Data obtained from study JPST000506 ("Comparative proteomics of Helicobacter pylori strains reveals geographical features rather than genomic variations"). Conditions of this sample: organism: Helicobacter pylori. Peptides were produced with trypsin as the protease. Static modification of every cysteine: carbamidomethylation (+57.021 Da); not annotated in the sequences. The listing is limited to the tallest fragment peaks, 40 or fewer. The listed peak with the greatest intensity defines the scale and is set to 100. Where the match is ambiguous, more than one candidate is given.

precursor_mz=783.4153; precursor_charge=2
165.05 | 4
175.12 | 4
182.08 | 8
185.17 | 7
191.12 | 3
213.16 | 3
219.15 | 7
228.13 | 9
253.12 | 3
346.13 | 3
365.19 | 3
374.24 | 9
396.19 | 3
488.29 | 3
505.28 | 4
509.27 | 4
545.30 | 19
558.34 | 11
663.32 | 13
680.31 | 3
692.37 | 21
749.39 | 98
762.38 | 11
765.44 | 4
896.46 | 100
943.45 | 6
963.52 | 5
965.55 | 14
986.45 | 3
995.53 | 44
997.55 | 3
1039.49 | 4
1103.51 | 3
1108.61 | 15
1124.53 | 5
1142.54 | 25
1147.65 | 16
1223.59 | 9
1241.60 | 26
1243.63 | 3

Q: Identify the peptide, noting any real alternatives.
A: DSVGVIVFGFGNNIK (90%)

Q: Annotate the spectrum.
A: {"internal-VI-CO": 185.17, "internal-VI": 213.16, "internal-NI": 228.13, "y3": 374.24, "y4": 488.29, "y5": 545.30, "y6": 692.37, "y7": 749.39, "y8": 896.46, "y9": 995.53, "y10": 1108.61}

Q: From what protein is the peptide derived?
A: ATP synthase subunit alpha (atpA, P55987, Helicobacter pylori), residues 70 to 84.

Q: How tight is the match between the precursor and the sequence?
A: The error is -5.7 ppm, given a calculated m/z of 783.4197.

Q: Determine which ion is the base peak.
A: m/z 896.46, ion y8, the last 8 residues (FGFGNNIK), charge 1+.

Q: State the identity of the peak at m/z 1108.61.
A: m/z 1108.61 is labelled y10, which refers to the last 10 residues (IVFGFGNNIK), charge 1+.